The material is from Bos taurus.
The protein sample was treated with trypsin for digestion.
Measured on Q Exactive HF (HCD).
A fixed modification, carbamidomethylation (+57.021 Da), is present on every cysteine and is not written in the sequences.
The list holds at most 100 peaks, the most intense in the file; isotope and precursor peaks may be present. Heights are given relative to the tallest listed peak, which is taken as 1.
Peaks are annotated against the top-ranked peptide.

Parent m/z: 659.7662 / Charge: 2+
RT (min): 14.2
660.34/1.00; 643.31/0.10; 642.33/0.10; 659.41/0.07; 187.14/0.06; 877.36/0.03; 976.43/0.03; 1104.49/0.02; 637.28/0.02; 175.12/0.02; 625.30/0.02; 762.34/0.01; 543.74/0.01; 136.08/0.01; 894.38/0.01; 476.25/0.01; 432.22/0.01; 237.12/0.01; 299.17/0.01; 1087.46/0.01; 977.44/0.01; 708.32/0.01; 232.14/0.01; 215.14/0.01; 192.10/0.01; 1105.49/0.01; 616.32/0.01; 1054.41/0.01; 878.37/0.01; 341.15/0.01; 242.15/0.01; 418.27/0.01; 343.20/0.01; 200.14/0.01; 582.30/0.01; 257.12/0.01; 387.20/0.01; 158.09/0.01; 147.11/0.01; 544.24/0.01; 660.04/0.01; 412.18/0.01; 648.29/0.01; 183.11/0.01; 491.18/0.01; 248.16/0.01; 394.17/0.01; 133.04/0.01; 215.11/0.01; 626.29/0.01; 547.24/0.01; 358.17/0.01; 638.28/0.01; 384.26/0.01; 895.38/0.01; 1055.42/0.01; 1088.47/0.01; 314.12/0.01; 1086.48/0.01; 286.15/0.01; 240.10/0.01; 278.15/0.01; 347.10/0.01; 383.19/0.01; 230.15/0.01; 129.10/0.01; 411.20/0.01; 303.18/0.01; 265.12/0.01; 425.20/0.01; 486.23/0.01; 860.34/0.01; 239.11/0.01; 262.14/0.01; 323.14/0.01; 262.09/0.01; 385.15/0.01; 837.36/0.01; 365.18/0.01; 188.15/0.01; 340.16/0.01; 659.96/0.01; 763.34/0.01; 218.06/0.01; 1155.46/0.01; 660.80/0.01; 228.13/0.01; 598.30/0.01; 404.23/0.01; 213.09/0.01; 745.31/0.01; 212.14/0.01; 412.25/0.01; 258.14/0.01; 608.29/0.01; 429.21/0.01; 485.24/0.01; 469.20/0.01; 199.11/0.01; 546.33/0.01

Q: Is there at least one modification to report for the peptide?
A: No modifications to list.

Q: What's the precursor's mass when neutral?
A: 1317.518 Da, from (m/z − 1.00728) × 2.

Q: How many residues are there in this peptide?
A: 11 residues.

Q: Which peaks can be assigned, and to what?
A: 147.11: y1 +K; 262.14: y2 +D; 425.20: y3 +Y; 637.28: y5 +PD; 708.32: y6 +A; 837.36: y7 +E; 894.38: y8 +G; 1054.41: y9 +C; 1155.46: y10 +T; 265.12: b2 +YT; 129.10: y1-H2O; 877.36: y8-NH3; 237.12: a2; 133.04: immonium C(cam); 136.08: immonium Y; 638.28: y5 isotope; 878.37: y8-NH3 isotope; 895.38: y8 isotope; 1055.42: y9 isotope

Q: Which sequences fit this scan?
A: YTCGEAPDYDK 99%
Probably co-isolated: TIQVDNTDAEGR (2+), giving 175.12: y1; 215.14: b2; 232.14: y2; 343.20: b3; 432.22: y4; 648.29: y6; 762.34: y7; 976.43: y9; 1104.49: y10